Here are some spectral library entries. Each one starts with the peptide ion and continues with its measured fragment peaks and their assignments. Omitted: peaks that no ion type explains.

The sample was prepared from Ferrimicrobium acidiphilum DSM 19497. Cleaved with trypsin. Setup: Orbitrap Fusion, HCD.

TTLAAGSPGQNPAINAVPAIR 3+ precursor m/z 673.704
169.097 46 internal PA
175.119 35 y1
185.091 64 b2-H2O
203.102 70 b2
283.140 80 internal PGQ
298.176 165 b3-H2O
299.174 35 internal AIN
316.186 81 b3
387.224 142 b4
396.224 51 internal NPAI
397.183 148 internal PGQN
430.265 32 a5
439.266 41 y4-NH3
440.252 85 b5-H2O
456.293 692 y4
458.262 88 b5
497.275 36 b6-H2O
511.312 195 y10 2+
515.282 38 b6
555.363 304 y5
565.274 73 internal PGQNPA
584.302 122 b7-H2O
602.316 99 b7
626.400 267 y6
700.891 52 y14-NH3 2+
709.401 415 y14 2+
740.444 999 y7
752.919 48 y15 2+
853.528 545 y8
884.453 69 b10
924.565 121 y9
980.487 61 b11-H2O
998.494 295 b11
1021.620 508 y10
1135.659 94 y11
1149.568 61 b13-NH3
1166.587 140 b13
Conf.: 0.99